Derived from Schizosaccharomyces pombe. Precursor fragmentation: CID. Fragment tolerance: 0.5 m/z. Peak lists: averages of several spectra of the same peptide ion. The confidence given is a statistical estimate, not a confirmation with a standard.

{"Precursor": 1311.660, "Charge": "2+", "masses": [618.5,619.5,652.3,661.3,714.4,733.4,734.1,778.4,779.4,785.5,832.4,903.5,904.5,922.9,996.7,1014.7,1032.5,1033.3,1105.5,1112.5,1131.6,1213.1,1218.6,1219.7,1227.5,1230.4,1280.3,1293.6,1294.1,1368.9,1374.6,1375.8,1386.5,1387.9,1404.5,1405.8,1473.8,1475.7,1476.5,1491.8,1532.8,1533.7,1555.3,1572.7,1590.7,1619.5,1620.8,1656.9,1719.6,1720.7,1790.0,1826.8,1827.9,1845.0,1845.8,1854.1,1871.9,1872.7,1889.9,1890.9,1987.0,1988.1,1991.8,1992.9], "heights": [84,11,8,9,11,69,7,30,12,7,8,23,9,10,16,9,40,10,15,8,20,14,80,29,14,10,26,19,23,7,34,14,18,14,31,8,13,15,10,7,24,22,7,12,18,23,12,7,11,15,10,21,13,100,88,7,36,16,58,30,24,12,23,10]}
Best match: VVDVFAM[+15.9949]PQSGTGVSVEAVDPVFQK [near certain]
Formula: C117H184N28O38S; Theoretical neutral mass: 2621.3047 Da; Intensity explained: 74%; Bond coverage: 13 of 24; Protein match: 26S proteasome regulatory subunit rpn11 (rpn11, P41878); Organism: Schizosaccharomyces pombe; Residues the ladder does not order: V1-V4, F5-A6, P8-S10, G13-V14, P21-K25
Peak identities:
y5	618.5
y5 13C	619.5
y6	733.4
b7	778.4
b7 13C	779.4
y7	832.4
y8	903.5
y8 13C	904.5
y18++	922.9
y19++	996.7
y9	1032.5
y9 13C	1033.3
y21++	1105.5
y10	1131.6
y11	1218.6
y11 13C	1219.7
y13	1374.6
b14	1404.5
y14	1475.7
y14 13C	1476.5
b15	1491.8
y15	1532.8
y15 13C	1533.7
b16-H2O	1572.7
b16	1590.7
y18-H2O	1826.8
y18	1845.0
y18 13C	1845.8
b19-H2O	1871.9
b19	1889.9
b19 13C	1890.9
b20-H2O	1987.0
b20-H2O 13C	1988.1
y19	1991.8
y19 13C	1992.9